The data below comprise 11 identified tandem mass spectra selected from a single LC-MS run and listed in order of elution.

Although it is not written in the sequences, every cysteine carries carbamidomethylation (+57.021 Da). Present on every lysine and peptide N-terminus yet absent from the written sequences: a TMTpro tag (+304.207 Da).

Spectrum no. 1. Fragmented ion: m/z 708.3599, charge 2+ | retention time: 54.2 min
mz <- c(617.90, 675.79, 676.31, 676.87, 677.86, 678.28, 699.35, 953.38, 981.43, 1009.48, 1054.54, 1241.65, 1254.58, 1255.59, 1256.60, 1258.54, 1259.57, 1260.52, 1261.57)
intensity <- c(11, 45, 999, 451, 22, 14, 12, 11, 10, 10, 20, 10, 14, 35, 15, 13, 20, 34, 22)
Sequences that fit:
* GPCQAYM(ox)IR (90%)
Observed mass: 1414.705 Da
Identified fragments: b8 1241.65

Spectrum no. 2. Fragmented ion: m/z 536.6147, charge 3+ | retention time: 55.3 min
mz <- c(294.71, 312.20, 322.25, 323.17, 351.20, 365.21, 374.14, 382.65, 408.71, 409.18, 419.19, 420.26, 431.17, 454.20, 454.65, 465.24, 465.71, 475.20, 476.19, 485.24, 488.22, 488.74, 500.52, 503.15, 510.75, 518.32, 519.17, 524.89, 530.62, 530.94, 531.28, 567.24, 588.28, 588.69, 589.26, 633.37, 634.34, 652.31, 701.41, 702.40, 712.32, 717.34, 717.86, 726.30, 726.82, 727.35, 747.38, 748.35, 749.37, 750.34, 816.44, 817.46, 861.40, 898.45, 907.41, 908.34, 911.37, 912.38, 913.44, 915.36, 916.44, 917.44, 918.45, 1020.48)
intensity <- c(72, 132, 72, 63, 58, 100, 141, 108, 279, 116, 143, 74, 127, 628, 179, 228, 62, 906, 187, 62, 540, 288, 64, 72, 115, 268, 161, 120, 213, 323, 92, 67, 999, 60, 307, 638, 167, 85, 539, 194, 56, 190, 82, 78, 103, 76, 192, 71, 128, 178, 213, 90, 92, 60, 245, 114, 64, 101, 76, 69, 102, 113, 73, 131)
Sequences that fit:
* NVDNCLLYHR (99%)
Observed mass: 1606.822 Da
Identified fragments: y4^2 294.71, y2 312.20, y5^2 351.20, b1 419.19, y6^2 431.17, b5^2 454.20, y3 475.20, y3 M+1 476.19, y7^2 488.22, b6^2 510.75, b2 518.32, p-H2O^3 530.94, b7^2 567.24, y4 588.28, b3 633.37, b3 M+1 634.34, y5 701.41, y5 M+1 702.40, b9^2 717.34, b4 747.38, b4 M+1 748.35, y6 861.40, b5 907.41, b5 M+1 908.34, b6 1020.48

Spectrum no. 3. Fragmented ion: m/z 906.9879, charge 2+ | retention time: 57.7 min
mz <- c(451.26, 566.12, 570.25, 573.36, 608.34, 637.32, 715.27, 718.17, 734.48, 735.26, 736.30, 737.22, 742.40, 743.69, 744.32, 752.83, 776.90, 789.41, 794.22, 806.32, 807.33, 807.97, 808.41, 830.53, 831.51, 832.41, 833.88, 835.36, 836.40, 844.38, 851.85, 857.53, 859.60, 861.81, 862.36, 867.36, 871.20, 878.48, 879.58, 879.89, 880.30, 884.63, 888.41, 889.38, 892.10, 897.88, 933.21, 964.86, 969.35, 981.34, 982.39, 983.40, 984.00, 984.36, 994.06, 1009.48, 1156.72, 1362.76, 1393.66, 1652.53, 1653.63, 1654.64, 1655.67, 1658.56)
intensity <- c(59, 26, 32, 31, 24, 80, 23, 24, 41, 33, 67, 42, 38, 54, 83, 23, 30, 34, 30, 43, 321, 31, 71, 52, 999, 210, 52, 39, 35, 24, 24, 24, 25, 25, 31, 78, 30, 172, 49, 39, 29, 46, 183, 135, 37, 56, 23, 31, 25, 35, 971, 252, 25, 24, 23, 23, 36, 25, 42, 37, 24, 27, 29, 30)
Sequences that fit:
* DTSCVDPPSVK (99%)
Observed mass: 1811.961 Da
Identified fragments: y1 451.26, b3 608.34, y3 637.32, y4 734.48, y5 831.51, y5 M+1 832.41, b5 867.36, p-H2O^2 897.88, b6 982.39, b6 M+1 983.40, y10 1393.66

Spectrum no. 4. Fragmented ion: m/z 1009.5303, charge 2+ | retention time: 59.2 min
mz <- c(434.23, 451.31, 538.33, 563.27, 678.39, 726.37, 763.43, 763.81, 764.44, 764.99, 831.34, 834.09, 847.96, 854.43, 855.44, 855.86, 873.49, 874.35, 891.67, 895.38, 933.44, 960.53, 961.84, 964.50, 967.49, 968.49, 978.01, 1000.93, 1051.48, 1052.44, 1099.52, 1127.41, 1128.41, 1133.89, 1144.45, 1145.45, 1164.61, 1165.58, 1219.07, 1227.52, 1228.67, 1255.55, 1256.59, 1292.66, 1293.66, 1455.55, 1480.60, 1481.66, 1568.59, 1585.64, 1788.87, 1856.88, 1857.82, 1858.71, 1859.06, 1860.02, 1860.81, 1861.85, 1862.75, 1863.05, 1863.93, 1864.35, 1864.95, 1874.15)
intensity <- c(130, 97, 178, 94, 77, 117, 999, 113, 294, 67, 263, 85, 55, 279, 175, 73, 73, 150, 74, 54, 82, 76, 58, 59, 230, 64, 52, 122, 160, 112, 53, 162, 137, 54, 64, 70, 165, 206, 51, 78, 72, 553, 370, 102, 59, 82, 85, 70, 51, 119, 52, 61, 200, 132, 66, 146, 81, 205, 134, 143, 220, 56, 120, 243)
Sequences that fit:
* EEYQLCQPQSK (99%)
Observed mass: 2017.046 Da
Identified fragments: b1 434.23, y1 451.31, y2 538.33, b2 563.27, b3 726.37, y4 763.43, b4 854.43, b4 M+1 855.44, y5-H2O 873.49, y5 891.67, b5 967.49, b5 M+1 968.49, y6 1051.48, y6 M+1 1052.44, a6 1099.52, b6 1127.41, b6 M+1 1128.41, y7 1164.61, a7 1227.52, b7 1255.55, b7 M+1 1256.59, y8 1292.66, y8 M+1 1293.66, b9 1480.60, b9 M+1 1481.66

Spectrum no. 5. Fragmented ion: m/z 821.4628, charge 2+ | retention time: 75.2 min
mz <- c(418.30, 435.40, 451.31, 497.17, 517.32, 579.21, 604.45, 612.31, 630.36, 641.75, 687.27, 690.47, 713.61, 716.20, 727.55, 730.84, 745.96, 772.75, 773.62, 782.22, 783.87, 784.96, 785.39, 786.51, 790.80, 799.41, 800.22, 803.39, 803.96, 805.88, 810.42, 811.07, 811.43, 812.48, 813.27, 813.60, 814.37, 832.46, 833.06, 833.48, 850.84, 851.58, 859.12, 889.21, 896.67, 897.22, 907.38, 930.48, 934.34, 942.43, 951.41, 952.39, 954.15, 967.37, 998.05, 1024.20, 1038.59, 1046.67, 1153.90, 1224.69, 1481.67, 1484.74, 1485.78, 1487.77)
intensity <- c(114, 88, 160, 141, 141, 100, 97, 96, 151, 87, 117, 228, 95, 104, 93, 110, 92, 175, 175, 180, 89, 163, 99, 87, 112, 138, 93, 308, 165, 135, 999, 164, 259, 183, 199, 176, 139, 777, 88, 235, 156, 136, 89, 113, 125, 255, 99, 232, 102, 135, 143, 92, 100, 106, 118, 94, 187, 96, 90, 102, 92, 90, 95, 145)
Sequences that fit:
* IVSLDPSEAGPPR (99%)
Observed mass: 1640.911 Da
Identified fragments: b1 418.30, y5 497.17, b2 517.32, b3 604.45, y8 810.42, b5 832.46, y9-H2O 907.38, y10 1038.59, y12 1224.69

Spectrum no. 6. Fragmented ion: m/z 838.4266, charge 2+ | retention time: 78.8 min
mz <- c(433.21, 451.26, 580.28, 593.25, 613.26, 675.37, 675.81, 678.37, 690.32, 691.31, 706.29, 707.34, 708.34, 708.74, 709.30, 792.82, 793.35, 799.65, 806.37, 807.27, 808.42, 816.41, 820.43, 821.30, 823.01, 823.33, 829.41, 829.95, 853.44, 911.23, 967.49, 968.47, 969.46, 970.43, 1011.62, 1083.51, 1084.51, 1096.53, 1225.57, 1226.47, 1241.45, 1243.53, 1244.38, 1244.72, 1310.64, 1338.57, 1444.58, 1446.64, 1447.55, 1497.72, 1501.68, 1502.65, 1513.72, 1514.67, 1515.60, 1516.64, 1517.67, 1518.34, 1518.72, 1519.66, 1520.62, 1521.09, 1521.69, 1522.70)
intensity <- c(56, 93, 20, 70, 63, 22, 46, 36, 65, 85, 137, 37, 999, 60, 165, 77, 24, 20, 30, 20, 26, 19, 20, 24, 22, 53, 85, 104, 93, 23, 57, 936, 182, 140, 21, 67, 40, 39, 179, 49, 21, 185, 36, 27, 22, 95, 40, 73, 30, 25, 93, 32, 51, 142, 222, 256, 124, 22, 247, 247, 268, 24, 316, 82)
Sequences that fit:
* QCIFDQELYR (99%)
Observed mass: 1674.839 Da
Identified fragments: y3 451.26, y4 580.28, b2 593.25, a3 678.37, y5-H2O 690.32, y5-NH3 691.31, b3 706.29, b3 M+1 707.34, y5 708.34, y6-NH3 806.37, y6 823.33, p-H2O^2 829.41, b4 853.44, b5 968.47, b5 M+1 969.46, y7 970.43, y8 1083.51, y8 M+1 1084.51, b6 1096.53, b7 1225.57, y9 1243.53, y9 M+1 1244.38, a8 1310.64, b8 1338.57, b9 1501.68, b9 M+1 1502.65

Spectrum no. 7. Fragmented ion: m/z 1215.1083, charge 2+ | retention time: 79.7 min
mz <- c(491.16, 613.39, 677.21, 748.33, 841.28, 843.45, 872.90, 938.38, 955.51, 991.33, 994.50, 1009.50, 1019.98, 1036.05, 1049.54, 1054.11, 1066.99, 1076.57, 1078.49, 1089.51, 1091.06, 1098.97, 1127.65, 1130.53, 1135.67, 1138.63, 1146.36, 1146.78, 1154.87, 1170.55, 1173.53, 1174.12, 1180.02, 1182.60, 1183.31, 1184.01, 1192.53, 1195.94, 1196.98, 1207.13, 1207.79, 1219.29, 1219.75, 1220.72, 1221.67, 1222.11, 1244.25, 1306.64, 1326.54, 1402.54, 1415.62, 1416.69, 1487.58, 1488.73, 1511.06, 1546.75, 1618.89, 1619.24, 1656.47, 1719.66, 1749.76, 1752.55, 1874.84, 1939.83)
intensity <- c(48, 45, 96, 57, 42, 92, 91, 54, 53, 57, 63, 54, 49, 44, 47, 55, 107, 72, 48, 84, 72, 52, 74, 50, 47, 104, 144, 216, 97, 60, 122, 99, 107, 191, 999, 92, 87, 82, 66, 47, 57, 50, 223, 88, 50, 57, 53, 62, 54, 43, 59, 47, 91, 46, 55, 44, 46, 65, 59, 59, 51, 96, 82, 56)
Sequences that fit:
* GEADAM(ox)SLDGGYVYTAGK (90%)
Observed mass: 2428.202 Da
Identified fragments: b4 677.21, b5 748.33, y13^2 841.28, y5 843.45, b9-H2O 1192.53, y9 1219.75, y9 M+1 1220.72, b11-H2O 1306.64, b12 1487.58, b12 M+1 1488.73, b14 1749.76, y14 1752.55

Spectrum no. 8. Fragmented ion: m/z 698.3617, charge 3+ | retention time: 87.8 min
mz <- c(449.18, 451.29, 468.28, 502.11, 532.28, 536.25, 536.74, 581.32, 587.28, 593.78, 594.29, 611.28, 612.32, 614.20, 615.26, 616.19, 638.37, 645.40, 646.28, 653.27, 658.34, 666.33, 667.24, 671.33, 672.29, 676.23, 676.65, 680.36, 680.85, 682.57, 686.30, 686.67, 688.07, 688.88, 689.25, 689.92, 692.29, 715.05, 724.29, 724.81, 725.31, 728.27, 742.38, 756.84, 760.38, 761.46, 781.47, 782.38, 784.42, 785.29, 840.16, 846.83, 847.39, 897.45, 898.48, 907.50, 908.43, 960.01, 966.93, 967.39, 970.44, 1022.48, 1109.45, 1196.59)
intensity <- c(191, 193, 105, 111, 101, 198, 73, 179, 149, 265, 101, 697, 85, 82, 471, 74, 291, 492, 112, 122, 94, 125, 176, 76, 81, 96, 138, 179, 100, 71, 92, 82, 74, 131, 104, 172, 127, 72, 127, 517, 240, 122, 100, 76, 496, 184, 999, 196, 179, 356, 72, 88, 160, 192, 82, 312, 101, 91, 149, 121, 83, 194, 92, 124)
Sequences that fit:
* YLGPGDDSSHDLMLLR (99%)
Observed mass: 2092.063 Da
Identified fragments: y7^2 449.18, b1 468.28, y4 532.28, y9^2 536.25, b2 581.32, y10^2 593.78, b3 638.37, y5 645.40, y5 M+1 646.28, b10^2 667.24, b11^2 724.81, y13^2 728.27, y6-H2O 742.38, y14^2 756.84, y6 760.38, y6 M+1 761.46, b12^2 781.47, b13^2 847.39, y7 897.45, y7 M+1 898.48, b6 907.50, b6 M+1 908.43, b15^2 960.01, b7 1022.48, b8 1109.45, b9 1196.59

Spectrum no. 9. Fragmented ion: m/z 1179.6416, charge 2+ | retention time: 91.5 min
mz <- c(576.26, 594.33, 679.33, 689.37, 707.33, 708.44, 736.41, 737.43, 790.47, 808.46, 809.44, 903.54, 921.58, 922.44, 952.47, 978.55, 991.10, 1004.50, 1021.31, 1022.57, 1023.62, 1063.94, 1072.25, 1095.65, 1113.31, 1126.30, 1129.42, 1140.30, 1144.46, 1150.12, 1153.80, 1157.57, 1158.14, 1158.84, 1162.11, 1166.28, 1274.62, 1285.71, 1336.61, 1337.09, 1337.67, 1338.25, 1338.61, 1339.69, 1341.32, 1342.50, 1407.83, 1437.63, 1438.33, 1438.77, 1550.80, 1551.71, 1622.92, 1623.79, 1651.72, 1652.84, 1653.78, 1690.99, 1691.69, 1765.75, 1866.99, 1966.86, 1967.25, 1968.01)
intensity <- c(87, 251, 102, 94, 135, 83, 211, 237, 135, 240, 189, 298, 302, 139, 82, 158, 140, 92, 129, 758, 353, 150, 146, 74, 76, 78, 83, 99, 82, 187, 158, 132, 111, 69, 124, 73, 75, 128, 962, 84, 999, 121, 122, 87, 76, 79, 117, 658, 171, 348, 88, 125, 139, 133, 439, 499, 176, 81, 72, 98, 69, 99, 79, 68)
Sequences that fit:
* STTITLTPSAETDVSLVYR (90%)
Observed mass: 2357.269 Da
Identified fragments: b3-H2O 576.26, b3 594.33, a4 679.33, b4-H2O 689.37, b4 707.33, y6 736.41, b5-H2O 790.47, b5 808.46, b6-H2O 903.54, b6 921.58, b6 M+1 922.44, y8 952.47, b7-H2O 1004.50, b7 1022.57, b7 M+1 1023.62, y12 1336.61, y13 1437.63, y14 1550.80, b13 1622.92, b13 M+1 1623.79, y15 1651.72, y15 M+1 1652.84, y18 1966.86

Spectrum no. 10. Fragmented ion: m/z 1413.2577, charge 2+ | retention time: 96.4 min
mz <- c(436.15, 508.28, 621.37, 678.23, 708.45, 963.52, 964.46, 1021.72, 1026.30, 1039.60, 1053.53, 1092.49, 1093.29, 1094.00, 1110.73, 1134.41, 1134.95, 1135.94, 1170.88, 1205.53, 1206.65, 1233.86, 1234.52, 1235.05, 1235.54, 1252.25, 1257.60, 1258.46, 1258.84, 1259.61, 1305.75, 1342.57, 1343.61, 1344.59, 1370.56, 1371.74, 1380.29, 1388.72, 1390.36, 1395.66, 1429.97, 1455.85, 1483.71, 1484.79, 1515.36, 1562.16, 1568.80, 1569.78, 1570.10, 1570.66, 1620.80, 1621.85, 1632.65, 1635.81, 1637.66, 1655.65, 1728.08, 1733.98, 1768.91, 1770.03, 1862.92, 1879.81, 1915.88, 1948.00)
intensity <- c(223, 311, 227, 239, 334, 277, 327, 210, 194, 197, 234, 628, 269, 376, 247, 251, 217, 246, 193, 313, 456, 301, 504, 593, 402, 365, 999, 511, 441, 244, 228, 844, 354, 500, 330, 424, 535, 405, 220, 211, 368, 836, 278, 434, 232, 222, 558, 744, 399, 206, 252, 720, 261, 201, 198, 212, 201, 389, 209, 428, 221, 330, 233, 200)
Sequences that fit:
* MVNGQEELHIISMETTSIGK (99%)
Observed mass: 2824.501 Da
Identified fragments: b1 436.15, y2 508.28, y3 or a3 621.37, y4 708.45, b6 963.52, y7 1039.60, b7 1092.49, b8 1205.53, y9 1257.60, y9 M+1 1258.46, b9 1342.57, b9 M+1 1343.61, y10 1370.56, b10 1455.85, y11 1483.71, b11 1568.80, y12 1620.80, y13 1733.98, b13-H2O 1768.91, y14 1862.92, b14 1915.88

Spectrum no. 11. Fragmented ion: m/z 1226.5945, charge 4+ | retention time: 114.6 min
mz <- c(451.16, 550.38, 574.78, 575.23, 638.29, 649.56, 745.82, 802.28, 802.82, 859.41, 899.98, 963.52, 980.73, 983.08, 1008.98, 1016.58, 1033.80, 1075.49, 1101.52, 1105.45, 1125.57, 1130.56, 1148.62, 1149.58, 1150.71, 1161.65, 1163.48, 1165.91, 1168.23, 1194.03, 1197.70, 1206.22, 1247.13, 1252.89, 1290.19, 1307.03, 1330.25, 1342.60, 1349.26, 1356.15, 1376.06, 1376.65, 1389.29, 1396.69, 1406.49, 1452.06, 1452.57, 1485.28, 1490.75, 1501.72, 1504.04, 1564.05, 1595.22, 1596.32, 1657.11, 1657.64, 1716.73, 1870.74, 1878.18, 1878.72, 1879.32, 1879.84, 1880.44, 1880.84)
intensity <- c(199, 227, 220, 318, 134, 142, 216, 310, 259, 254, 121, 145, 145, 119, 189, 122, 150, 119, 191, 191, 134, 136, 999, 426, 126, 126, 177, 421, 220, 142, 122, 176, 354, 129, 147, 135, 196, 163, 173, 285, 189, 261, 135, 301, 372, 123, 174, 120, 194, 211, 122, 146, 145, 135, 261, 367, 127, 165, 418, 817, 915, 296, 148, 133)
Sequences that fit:
* AVYTCNEGYQLLGEINYRECDTDGWTNDIPICEVVK (90%)
Observed mass: 4902.349 Da
Identified fragments: y1 451.16, y2 550.38, y7^2 575.23, b3 638.29, y3 649.56, y10^2 or b10^2 745.82, b11^2 802.28, y21^3 963.52, y7-H2O 1130.56, y7 1148.62, y7 M+1 1149.58, y17^2 1163.48, y9 1376.65, y32^3 1389.29, y10 1490.75, y22^2 1501.72, b24^2 1564.05, b25^2 1657.11, b12 1716.73, b29^2 1878.72

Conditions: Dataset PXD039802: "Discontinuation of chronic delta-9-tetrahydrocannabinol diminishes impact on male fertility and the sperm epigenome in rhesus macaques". Sample origin: Macaca mulatta. Conditions of this sample: run type: fraction series; material: seminal fluid; mixed conditions: pre-THC, moderate THC, heavy THC and post-discontinuation samples plus pooled reference. Protease: trypsin. Data acquired on Orbitrap Fusion. Fragments were measured at unit resolution, so match them within 0.5 m/z.